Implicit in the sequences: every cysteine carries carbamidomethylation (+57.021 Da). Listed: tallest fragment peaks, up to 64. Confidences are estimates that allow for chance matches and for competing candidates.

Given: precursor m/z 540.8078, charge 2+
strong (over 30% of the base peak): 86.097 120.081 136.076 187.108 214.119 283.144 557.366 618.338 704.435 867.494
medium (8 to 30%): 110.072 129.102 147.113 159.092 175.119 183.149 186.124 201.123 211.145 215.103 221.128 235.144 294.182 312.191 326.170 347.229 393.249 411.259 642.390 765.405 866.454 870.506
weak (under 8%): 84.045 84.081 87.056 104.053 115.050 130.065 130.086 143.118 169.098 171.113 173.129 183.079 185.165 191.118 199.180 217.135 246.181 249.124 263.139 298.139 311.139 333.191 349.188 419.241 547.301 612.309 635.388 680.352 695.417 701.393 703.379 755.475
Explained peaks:
* 147.113 = y1
* 246.181 = y2
* 347.229 = y3
* 557.366 = y5
* 704.435 = y6
* 867.494 = y7
* 115.050 = b2
* 214.119 = b3
* 129.102 = y1-H2O
* 130.086 = y1-NH3
* 87.056 = a2
* 186.124 = a3
* 173.129 = int TV-CO
* 183.149 = int PL-CO
* 201.123 = int TV
* 211.145 = int PL
* 235.144 = int VY-CO
* 263.139 = int VY
* 283.144 = int YF-CO
* 294.182 = int PLT-H2O
* 311.139 = int YF
* 312.191 = int PLT
* 411.259 = int PLTV
* 84.081 = imm K-NH3
* 86.097 = imm L/I
* 120.081 = imm F
* 136.076 = imm Y
Match: GGVYFPLTVK
Confidence in the match: 0.99
Formula: C53H81N11O13; Precursor error: -0.4 ppm; Bond coverage: 7 of 9; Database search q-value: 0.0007; Observed mass: 1079.601 Da; Order not shown by the fragments: P6-L7

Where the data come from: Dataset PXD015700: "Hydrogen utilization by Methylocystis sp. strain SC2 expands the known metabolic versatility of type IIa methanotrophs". Origin (species): Methylocystis hydrogenophila. Experimental condition: strain: SC2; material: cells. The proteins underwent trypsin digestion. Spectra from Q Exactive.